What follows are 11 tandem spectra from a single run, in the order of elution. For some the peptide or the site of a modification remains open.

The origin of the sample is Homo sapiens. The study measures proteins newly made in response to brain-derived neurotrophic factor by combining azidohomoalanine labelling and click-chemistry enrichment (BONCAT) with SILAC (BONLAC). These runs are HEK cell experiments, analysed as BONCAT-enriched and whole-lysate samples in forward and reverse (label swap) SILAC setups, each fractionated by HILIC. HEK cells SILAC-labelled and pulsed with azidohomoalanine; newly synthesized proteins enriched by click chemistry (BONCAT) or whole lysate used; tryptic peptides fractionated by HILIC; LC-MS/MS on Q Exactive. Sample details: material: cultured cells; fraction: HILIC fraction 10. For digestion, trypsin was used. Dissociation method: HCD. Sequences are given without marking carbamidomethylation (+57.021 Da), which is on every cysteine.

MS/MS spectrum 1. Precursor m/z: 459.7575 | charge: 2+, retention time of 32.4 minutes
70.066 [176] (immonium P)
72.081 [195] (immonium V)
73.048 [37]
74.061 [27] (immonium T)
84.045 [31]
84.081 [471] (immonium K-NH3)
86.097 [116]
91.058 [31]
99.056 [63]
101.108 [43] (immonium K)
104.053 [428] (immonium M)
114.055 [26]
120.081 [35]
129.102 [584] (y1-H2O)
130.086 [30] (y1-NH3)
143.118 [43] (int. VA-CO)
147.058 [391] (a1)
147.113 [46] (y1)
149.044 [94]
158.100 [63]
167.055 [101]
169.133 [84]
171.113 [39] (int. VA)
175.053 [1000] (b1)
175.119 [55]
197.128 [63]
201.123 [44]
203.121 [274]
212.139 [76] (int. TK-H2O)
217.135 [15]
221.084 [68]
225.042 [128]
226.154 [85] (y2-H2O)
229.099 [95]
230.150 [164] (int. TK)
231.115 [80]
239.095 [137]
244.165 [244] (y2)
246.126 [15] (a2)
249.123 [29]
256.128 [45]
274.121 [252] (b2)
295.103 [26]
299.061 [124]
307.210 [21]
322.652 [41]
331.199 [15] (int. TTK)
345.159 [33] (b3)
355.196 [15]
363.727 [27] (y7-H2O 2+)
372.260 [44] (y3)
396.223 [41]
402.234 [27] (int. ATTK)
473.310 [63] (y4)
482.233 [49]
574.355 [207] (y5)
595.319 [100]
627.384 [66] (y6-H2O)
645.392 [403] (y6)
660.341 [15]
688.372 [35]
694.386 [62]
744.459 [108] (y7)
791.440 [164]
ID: (+43.01)-MVATTKPK
Probability correct: 99%
Close rivals: none

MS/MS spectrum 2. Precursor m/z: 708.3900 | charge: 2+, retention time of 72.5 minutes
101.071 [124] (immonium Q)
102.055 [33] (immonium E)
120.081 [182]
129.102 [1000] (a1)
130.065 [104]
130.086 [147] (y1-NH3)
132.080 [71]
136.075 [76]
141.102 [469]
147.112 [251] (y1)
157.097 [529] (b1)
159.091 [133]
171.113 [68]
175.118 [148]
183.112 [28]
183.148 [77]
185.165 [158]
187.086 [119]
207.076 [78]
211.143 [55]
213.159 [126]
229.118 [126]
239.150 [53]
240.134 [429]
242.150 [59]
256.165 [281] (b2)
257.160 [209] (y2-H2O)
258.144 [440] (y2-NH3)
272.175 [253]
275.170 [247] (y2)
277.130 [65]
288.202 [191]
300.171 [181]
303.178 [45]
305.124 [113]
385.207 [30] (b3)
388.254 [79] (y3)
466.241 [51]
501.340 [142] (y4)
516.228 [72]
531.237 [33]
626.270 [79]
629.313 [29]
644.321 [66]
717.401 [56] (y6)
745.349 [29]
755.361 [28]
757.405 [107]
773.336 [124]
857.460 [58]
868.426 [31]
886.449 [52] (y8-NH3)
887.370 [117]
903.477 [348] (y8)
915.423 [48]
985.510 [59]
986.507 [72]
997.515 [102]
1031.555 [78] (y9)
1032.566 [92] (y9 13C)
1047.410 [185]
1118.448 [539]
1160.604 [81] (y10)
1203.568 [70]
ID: (+43.01)-LVEKGETDLIQK
Probability correct: 99%
Close rivals: none

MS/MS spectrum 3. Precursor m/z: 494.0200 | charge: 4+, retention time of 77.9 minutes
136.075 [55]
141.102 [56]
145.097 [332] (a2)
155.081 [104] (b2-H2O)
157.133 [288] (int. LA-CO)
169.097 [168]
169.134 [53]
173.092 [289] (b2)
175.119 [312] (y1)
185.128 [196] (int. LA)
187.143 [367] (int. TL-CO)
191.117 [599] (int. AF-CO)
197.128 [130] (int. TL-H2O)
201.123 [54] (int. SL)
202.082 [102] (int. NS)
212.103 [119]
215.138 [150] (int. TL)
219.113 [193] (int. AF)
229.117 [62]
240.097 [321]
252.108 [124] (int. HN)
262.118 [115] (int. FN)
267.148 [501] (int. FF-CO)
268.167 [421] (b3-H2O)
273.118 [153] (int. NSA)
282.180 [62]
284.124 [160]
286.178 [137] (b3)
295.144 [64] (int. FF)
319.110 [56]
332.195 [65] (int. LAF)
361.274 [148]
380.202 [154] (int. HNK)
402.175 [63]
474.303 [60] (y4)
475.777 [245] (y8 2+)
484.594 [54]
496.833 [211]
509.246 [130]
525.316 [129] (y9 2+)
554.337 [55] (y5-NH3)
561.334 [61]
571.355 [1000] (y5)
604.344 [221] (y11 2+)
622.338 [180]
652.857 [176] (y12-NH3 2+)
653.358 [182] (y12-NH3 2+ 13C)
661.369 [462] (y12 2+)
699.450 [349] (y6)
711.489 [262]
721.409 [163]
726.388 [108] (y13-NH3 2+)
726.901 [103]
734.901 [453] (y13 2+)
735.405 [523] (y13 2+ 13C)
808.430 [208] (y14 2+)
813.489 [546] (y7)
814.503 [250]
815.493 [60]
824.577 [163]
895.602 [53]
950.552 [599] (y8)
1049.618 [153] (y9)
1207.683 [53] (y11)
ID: ATLAFFNSAVHNKPSLVR isolated at M+1
Probability correct: 65%
Close rivals: ATLAFFN(+0.98)SAVHNKPSLVR (prob. 25%)

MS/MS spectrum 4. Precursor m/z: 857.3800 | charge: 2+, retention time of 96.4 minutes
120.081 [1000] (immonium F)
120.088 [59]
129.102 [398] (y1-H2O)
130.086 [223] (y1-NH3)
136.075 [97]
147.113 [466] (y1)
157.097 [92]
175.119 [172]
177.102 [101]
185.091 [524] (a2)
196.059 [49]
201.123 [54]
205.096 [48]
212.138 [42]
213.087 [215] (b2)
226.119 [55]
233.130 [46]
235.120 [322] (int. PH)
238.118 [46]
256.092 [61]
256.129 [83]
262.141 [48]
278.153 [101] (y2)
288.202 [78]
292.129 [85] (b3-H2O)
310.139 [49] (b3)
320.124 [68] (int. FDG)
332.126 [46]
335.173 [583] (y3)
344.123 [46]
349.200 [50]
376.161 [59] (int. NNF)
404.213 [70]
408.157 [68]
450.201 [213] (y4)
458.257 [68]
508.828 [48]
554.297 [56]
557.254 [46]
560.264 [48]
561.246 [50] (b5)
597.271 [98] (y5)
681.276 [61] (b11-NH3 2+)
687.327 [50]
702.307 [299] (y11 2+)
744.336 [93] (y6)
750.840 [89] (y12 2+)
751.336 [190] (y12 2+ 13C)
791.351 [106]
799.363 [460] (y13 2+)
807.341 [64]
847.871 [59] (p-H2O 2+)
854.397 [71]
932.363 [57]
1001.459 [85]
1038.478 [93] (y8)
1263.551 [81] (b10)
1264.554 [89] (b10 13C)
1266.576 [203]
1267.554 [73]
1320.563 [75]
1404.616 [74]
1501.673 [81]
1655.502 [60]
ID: DPPHNNFFFFDGMK isolated at M+1
Probability correct: 90%
Close rivals: none

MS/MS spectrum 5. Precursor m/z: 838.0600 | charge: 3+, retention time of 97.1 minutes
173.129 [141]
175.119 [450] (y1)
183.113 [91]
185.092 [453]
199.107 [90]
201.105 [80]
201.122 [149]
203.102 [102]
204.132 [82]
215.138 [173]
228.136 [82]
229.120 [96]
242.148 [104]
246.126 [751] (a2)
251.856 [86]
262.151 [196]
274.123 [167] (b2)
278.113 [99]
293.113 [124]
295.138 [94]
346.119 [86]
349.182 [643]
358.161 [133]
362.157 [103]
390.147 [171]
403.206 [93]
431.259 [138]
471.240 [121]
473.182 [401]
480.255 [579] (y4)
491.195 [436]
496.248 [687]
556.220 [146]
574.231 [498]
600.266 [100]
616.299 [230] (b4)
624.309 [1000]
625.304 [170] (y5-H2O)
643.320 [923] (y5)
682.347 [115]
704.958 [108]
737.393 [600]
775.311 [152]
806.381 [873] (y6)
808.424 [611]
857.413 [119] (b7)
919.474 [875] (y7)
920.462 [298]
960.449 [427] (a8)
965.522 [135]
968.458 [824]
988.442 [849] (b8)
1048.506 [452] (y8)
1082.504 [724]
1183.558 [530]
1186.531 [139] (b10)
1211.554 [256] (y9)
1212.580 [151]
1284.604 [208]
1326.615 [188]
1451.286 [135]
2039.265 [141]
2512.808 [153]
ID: CIWRPGSMPTNYELYYGFTR isolated at M+1
Probability correct: 90%
Close rivals: none

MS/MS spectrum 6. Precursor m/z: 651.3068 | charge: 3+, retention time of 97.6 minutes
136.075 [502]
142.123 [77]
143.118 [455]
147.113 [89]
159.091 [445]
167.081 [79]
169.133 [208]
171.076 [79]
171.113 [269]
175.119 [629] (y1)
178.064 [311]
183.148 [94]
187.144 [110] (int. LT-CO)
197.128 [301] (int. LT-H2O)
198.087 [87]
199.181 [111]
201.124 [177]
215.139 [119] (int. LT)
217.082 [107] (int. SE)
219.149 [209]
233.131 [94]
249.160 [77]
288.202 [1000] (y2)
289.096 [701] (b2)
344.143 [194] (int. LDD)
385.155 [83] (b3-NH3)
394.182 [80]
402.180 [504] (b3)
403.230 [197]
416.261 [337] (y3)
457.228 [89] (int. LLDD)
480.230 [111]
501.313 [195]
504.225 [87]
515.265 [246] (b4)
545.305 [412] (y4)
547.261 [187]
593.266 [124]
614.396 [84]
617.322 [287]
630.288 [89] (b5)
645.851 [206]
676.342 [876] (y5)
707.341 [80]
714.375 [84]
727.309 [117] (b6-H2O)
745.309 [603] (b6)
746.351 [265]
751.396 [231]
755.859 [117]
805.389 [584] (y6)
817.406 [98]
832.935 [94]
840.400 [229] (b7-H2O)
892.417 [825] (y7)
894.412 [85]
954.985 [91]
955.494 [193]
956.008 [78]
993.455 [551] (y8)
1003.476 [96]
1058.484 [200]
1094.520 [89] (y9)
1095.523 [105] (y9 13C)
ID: CQLLDDLTTSEMEQLR
Probability correct: 99%
Close rivals: none

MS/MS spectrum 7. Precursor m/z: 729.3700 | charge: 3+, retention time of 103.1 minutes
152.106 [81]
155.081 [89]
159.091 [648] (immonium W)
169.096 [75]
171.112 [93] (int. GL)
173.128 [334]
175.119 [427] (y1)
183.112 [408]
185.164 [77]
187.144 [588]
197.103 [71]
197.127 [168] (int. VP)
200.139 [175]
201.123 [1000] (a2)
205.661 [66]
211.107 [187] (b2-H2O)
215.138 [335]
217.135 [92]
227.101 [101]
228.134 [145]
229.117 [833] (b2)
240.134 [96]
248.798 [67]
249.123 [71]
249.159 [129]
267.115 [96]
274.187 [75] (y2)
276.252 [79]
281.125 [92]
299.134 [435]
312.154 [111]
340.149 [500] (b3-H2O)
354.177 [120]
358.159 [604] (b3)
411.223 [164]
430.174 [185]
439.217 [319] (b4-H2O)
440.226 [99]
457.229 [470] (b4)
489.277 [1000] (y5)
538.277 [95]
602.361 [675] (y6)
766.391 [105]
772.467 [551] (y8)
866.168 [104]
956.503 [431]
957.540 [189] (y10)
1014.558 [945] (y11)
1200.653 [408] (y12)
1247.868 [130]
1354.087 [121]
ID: EVEVVPSN(+0.98)MWGGQGLLGASVR
Probability correct: 80%
Close rivals: EVEVVPSNMWGGQGLLGASVR isolated at M+1 (prob. 20%)

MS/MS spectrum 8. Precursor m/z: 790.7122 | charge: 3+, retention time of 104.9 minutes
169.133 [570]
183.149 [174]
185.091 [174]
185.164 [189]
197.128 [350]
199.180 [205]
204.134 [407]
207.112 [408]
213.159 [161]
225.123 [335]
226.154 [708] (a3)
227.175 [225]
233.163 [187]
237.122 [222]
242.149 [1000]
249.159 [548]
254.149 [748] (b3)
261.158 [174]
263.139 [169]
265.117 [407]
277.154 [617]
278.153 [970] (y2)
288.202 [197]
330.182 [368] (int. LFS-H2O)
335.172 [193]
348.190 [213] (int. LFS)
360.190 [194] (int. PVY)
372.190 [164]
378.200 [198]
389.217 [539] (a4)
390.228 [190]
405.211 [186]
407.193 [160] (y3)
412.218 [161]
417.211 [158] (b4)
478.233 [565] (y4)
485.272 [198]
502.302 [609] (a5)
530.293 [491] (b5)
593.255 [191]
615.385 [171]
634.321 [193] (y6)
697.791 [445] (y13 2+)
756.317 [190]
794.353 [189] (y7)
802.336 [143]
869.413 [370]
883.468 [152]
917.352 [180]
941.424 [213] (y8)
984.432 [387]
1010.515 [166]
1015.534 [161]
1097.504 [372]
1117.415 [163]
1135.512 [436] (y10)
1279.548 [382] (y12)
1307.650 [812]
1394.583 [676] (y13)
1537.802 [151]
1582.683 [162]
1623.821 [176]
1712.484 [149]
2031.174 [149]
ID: GPVYLLFSVN(+0.98)GSGHFCGVAEMK
Probability correct: 99%
Close rivals: none

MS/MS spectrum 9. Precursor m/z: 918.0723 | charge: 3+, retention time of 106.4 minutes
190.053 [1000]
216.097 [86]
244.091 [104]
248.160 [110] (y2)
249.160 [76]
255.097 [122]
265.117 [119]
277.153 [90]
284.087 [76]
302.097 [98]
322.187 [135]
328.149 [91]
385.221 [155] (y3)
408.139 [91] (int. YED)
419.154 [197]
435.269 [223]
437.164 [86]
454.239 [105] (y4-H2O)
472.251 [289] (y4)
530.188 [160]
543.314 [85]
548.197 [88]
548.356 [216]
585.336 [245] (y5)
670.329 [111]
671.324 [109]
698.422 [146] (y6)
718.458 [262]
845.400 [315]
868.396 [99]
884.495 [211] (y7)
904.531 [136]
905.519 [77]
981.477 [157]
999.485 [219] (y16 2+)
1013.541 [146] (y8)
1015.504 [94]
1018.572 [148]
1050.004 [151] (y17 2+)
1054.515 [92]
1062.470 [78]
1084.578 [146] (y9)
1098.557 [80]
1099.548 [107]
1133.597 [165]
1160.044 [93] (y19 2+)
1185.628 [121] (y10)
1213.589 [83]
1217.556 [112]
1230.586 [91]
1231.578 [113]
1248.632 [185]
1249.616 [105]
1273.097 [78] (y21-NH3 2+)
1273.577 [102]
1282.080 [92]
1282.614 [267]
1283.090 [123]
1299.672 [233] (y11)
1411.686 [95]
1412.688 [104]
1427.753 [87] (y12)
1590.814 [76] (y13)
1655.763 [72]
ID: (+43.01)-M(+15.99)ENGYTYEDYKNTAEWLLSHTK
Probability correct: 90%
Close rivals: none

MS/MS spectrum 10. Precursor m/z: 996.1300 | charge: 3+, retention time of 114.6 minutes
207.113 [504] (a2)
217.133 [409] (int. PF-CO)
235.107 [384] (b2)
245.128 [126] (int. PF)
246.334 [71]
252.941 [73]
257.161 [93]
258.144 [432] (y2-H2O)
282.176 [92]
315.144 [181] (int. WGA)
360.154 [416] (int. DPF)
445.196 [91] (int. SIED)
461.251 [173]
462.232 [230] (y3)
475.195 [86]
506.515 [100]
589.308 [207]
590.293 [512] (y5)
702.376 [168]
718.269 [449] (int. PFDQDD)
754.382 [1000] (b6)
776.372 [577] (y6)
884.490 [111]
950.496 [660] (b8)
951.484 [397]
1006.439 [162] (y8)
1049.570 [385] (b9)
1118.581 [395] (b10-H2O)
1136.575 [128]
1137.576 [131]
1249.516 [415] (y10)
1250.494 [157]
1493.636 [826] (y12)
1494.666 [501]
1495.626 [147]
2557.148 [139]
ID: SFIKDYPVVSIEDPFDQDDWGAWQ(+0.98)K
Probability correct: 90%
Close rivals: none

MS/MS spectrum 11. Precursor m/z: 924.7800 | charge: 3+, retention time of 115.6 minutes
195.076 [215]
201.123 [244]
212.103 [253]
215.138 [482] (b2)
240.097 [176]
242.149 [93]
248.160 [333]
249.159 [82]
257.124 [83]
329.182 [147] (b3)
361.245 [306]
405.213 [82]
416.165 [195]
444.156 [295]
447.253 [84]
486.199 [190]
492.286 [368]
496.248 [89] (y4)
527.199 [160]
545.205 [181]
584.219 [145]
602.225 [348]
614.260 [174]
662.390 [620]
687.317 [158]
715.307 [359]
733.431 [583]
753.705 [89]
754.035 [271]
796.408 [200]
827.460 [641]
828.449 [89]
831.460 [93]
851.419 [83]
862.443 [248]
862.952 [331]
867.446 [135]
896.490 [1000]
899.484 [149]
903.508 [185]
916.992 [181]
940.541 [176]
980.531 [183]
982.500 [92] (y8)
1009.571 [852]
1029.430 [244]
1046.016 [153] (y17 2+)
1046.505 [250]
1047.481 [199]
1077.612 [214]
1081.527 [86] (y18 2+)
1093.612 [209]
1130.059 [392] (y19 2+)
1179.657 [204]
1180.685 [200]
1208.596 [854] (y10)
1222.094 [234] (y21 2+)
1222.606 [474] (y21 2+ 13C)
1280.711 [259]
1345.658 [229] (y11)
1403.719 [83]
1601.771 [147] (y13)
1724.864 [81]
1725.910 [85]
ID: TLNPSPAGWFVQQHPELELMSSFR isolated at M+1
Probability correct: 75%
Close rivals: TLN(+0.98)PSPAGWFVQQHPELELMSSFR (prob. 10%)
Apparently also in the isolation window: RWLPAGDALLQM(+15.99)ITIHLPSPVTAQK, 3+, precursor 924.84. Ions: y4 447.253, b7 796.408, y8 827.460, b8 867.446, y9 940.541, b9 980.531, b10 1093.612